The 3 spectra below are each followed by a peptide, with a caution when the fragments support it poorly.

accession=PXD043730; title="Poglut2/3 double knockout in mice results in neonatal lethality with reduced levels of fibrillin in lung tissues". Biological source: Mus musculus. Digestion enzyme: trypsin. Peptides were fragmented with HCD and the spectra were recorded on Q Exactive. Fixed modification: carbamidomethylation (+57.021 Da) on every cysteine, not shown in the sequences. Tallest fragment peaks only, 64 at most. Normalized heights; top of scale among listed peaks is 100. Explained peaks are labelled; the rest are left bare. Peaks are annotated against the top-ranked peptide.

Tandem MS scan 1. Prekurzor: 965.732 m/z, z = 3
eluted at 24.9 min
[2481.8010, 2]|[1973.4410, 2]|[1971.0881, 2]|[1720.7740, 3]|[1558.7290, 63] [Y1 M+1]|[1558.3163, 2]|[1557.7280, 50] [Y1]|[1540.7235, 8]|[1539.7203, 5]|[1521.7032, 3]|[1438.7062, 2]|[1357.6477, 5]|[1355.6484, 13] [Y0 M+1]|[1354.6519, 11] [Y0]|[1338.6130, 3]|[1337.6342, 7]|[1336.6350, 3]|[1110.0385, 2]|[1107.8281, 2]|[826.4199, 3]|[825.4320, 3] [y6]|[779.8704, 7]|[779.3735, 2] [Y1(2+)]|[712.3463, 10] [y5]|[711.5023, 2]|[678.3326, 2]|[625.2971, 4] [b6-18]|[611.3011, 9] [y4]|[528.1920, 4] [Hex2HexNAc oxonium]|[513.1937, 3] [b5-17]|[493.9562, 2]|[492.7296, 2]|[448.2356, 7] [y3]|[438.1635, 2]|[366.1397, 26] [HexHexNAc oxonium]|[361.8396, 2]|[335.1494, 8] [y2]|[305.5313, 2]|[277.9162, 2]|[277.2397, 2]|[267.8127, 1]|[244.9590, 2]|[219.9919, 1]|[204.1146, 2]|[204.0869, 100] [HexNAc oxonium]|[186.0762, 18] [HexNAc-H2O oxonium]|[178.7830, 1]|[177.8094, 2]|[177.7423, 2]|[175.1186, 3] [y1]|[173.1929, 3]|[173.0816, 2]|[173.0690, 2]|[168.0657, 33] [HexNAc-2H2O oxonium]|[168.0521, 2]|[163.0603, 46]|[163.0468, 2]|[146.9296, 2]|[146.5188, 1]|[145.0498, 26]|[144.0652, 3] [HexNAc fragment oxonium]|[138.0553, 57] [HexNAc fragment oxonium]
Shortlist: {"EASQN(HexNAc2Hex7)LTYICR": "90%"}
Molecular formula: C114H187N19O65S; Matched intensity: 71%; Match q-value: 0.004; Taxon: Mus musculus; Measured neutral mass: 2894.174 Da; Order not fixed by the main ion series: E1-N5

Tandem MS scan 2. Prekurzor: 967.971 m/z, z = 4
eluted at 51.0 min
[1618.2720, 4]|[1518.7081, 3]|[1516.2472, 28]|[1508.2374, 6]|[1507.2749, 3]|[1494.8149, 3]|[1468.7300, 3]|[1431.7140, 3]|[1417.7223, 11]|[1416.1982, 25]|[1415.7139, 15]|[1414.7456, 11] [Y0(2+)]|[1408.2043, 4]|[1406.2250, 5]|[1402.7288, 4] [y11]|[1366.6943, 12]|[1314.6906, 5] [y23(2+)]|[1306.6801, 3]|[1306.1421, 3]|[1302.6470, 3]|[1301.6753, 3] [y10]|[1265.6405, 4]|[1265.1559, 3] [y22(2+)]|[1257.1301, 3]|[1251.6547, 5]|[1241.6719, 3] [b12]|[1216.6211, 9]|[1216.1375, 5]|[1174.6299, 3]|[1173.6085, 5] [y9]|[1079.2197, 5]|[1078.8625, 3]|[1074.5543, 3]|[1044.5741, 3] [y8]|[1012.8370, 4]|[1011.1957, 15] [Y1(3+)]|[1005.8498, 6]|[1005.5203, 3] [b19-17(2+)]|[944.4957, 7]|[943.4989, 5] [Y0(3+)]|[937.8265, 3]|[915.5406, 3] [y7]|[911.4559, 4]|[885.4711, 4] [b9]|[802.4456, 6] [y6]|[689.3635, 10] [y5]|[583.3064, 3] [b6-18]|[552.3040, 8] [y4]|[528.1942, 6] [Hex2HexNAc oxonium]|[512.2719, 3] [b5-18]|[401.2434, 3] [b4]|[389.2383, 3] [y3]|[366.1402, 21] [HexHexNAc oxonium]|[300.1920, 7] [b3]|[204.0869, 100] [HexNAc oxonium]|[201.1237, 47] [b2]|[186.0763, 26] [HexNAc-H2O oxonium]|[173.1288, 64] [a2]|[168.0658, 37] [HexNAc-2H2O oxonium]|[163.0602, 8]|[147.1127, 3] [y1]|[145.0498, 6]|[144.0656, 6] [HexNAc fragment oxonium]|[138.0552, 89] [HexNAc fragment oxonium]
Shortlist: {"TVVTEAGNLLKDNATQEEILHYLEK carrying about 1038 Da of N-glycan of unsettled composition, taking the precursor as the M+2 isotope peak": "90%"}
Measured neutral mass: 3867.855 Da

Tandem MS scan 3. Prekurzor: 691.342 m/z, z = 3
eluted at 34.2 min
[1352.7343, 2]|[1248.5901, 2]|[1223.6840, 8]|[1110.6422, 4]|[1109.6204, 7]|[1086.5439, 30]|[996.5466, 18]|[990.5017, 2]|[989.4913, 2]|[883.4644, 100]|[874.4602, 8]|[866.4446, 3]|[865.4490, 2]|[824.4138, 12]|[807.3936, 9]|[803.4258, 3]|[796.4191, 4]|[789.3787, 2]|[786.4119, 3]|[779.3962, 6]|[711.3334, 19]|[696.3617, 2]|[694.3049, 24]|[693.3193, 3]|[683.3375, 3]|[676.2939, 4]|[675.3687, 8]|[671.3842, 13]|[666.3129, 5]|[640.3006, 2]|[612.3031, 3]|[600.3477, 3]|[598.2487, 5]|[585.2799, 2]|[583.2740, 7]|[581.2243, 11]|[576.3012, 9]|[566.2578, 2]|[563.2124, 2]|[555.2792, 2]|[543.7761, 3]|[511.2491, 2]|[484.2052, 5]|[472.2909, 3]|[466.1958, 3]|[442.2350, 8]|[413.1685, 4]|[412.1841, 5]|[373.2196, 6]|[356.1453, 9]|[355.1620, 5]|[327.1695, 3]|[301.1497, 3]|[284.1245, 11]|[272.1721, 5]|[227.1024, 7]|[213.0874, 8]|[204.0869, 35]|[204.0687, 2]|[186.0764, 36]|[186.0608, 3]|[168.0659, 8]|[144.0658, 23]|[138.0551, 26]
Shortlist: unassigned
Measured neutral mass: 2071.004 Da